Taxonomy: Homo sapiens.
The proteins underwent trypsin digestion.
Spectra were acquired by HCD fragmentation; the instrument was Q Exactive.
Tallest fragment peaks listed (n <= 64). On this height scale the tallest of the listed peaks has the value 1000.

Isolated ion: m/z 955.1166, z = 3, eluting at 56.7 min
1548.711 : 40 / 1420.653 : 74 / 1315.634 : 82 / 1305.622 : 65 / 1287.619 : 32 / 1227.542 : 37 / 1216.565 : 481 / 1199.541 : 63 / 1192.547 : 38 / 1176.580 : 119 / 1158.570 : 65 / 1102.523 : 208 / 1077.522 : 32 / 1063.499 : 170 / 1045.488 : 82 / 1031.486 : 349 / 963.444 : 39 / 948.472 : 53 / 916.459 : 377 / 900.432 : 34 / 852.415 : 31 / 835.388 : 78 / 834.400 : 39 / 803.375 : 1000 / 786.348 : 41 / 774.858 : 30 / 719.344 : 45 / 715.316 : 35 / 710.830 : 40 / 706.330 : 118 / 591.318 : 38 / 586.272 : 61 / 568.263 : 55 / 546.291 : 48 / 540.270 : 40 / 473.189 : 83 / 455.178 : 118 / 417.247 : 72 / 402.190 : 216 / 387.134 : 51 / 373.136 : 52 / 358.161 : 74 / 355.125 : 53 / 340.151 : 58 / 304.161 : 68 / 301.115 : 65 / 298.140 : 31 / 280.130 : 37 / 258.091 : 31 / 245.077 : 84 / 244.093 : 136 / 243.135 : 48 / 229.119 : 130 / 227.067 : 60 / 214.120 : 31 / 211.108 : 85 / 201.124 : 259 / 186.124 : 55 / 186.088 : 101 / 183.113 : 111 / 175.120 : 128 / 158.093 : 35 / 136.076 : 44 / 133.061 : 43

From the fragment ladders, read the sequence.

In neutral form, the 3+ precursor at m/z 955.1166 has a mass of 2862.328 Da.

y series, read from the C-terminus, starting from water plus a proton (19.018):
y1 175.120: +156.102 = R
y2 304.161: +129.041 = E
y3 417.247: +113.086 = L/I
y4 546.291: +129.044 = E
y6 803.375: +257.084 = maybe C(+57.02) + P, or E + Q; order not shown
y7 916.459: +113.084 = L/I
y8 1031.486: +115.027 = D
y9 1102.523: +71.037 = A
y10 1216.565: +114.042 = N
y11 1315.634: +99.069 = V
Intact peptide (MH+) less the final y ion: 1547.70 = an unresolved gap

From the N-terminus, the b series, with one proton (1.007) as its origin:
b2 229.119: +228.112 = maybe D + L/I, or E + V, or M + P; order not shown
b3 358.161: +129.042 = E
b4 473.189: +115.028 = D
b5 586.272: +113.083 = L/I
b6 715.316: +129.044 = E
b7 900.432: +185.116 = K(+57.02)
b8 1063.499: +163.067 = Y
b9 1176.580: +113.081 = L/I
b10 1305.622: +129.042 = E
b11 1420.653: +115.031 = D
b12 1548.711: +128.058 = Q

The steps fix <gap 228.112>EDLEK(cam)YLEDQVNADL<gap 257.084>ELER, where a mass stands for residues that they leave open. Leu and Ile weigh the same, so both are written L.

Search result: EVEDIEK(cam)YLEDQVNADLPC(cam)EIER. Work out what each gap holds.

EV weighs 228.111, for the gap of 228.112.
PC(cam) weighs 257.083, for the gap of 257.084.
Its calculated mass is 2862.323 Da, and the precursor gives 2862.328.

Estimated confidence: 90%
Explained peaks: 803.375 y6 | 1216.565 y10 | 916.459 y7 | 1031.486 y8 | 201.124 a2 | 402.190 y6^2 | 1102.523 y9 | 1063.499 b8 | 244.093 int(DQ) | 229.119 b2 | 175.120 y1 | 1176.580 b9 | 455.178 b4-18 | 186.088 int(NA) | 211.108 b2-18 | 245.077 int(ED) | 473.189 b4 | 1045.488 b8-18 | 1315.634 y11 | 835.388 y14-18^2 | 358.161 b3 | 1420.653 b11 | 417.247 y3 | 304.161 y2 | 1305.622 b10 | 1158.570 b9-18 | 301.115 int(NAD) | 1199.541 y10-17 | 586.272 b5 | 227.067 int(ED-18) | 340.151 b3-18 | 186.124 int(VN-28) | 568.263 b5-18 | 355.125 int(EDQ-18) | 373.136 int(EDQ) | 387.134 int(PC(cam)E) | 243.135 int(IE) | 546.291 y4 | 136.076 Imm-Y | 786.348 y6-17 | 1548.711 b12 | 710.830 b11^2 | 591.318 int(IEK(cam)Y) | 158.093 y1-17 | 715.316 b6 | 900.432 b7 | 1287.619 b10-18 | 258.091 int(PC(cam)) | 214.120 int(VN) | 774.858 b12^2